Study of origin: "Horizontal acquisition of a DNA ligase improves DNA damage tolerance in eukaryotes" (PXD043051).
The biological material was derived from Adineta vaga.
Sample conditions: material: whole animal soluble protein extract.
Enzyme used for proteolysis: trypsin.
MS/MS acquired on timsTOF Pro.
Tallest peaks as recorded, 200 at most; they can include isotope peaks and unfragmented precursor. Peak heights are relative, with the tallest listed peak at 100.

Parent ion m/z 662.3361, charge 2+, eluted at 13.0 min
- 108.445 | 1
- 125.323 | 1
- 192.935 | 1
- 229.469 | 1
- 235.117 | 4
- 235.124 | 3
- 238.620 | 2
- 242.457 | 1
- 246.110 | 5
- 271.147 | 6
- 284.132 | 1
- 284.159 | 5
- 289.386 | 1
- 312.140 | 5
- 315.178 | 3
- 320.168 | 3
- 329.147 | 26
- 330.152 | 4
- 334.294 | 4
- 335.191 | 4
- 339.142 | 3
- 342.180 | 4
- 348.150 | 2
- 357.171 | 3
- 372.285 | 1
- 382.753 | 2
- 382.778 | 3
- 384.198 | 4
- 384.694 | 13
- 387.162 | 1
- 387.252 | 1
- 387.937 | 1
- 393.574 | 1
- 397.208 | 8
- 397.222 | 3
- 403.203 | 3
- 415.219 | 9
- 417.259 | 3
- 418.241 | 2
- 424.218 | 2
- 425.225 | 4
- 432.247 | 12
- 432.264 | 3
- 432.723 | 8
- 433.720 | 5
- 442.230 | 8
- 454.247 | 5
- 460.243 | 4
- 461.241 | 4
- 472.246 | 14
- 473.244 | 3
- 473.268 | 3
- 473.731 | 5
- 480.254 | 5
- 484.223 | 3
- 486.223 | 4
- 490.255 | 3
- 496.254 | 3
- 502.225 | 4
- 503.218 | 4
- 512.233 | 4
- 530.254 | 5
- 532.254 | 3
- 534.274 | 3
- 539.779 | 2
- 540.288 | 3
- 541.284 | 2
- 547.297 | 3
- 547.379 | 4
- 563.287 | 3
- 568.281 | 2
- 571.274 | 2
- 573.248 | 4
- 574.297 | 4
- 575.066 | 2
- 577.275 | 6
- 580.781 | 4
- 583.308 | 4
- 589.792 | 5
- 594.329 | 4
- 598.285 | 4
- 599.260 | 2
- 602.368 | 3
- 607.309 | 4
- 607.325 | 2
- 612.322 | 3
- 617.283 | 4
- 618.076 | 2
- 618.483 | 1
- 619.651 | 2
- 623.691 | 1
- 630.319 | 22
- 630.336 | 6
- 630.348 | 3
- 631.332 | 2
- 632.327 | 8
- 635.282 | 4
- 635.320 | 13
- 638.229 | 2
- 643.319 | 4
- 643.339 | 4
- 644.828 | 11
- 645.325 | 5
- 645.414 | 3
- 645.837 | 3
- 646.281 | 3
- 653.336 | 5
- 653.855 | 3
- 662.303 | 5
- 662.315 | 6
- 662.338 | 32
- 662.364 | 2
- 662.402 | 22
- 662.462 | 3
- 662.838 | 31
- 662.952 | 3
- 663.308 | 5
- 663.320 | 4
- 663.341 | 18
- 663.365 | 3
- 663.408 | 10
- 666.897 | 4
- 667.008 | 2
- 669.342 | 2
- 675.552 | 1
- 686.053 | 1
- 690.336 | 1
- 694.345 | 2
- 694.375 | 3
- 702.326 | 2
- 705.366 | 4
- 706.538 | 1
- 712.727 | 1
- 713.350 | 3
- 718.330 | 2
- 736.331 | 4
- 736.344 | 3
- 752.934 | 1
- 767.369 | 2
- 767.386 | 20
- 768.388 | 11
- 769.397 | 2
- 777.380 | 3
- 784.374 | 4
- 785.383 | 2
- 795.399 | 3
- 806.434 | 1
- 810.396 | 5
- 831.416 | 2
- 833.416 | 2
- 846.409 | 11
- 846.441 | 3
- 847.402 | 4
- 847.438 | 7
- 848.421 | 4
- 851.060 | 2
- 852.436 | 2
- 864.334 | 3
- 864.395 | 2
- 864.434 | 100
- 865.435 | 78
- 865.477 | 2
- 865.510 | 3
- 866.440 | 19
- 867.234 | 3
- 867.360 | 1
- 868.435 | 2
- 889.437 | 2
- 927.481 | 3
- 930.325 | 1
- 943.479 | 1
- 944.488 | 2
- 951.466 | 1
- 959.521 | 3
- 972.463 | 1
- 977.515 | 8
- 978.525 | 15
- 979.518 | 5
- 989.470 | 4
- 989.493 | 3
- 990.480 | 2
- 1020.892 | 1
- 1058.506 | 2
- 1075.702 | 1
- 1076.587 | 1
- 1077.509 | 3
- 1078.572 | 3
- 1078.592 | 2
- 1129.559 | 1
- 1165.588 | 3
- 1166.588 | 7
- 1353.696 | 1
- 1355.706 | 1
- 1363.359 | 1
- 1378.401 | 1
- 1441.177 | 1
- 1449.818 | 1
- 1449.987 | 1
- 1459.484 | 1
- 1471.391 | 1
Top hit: SASTLPHGTHSTK, 99%
Mods: none; Formula: C55H90N18O20; Precursor mass error: -0.2 ppm; Intensity explained: 45%; Backbone bonds with an ion: 8 of 12; Neutral mass: 1322.658 Da; Specificity: one end was not made by the enzyme
Assigned peaks: y3 = 335.191, y4 = 472.246, y6 = 630.319, y7 = 767.386, y7^2+ = 384.198, y8 = 864.434, y8^2+ = 432.723, y9 = 977.515, y10 = 1078.572, y10^2+ = 539.779, y11 = 1165.588, y11^2+ = 583.308, b3 = 246.110, b5 = 460.243, b7 = 694.345, b9 = 852.436, b10 = 989.470, y4-18 = 454.247, y6-18 = 612.322, y8-18 = 846.409, y8-17 = 847.402, y9-18 = 959.521, y9-18^2+ = 480.254, y11-18^2+ = 574.297, b4-18 = 329.147, b5-18 = 442.230, b11-18 = 1058.506, a5 = 432.247, p-18^2+ = 653.336, p^2+ = 662.338, internal PHGTH = 530.254, internal PHGTHS = 617.283, b4-18 13C = 330.152, y7 13C = 768.388, y7 13C2 = 769.397, y8 13C = 865.435, y8 13C2 = 866.440, b10 13C = 990.480